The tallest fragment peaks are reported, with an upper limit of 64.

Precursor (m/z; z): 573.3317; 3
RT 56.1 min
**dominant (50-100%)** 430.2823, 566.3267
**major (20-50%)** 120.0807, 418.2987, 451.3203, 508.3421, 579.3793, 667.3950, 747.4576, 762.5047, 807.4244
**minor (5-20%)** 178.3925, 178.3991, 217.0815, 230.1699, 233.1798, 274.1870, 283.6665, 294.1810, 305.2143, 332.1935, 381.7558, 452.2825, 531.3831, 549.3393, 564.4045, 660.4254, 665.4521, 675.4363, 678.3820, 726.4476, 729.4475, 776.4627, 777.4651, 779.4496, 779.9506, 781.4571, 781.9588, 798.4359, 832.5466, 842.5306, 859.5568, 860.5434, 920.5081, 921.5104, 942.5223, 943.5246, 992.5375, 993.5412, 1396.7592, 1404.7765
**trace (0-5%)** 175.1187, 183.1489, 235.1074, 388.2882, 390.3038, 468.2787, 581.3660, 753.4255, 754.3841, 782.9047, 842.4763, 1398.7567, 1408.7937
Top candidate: (+304.21)-FNPLTDFAGK(+304.21)
Est. probability: 0.99
PTMs: a TMTpro tag on the N-terminus and a TMTpro tag on K10
Chemical formula: C68[13C]14H126N14[15N]4O21
Calculated monoisotopic mass: 1716.9696 Da
Explained intensity: 35%
Cleavages seen: 7 of 9
Source protein: Protein SRN2 (SRN2, Q99176)
Measured neutral mass: 1716.973 Da
Residues the ladder does not order: P3-L4, T5-D6
Assigned peaks: b2+ = 566.3267; y2+ = 508.3421; y1+ = 451.3203; immonium F = 120.0807; y3+ = 579.3793; b6+ = 992.5375; tag ion = 305.2143; b1+ = 452.2825; y6+ 13C = 943.5246; y6+ = 942.5223; y4+ = 726.4476; b4+ = 776.4627

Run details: The sample derives from Saccharomyces cerevisiae. Conditions of this sample: strain: W303; material: cells; genotype: wild type; medium: YEPD (yeast extract, peptone, glucose); method: TMT isobaric labelling. The proteins had been digested by trypsin. Tandem mass spectra were obtained by HCD.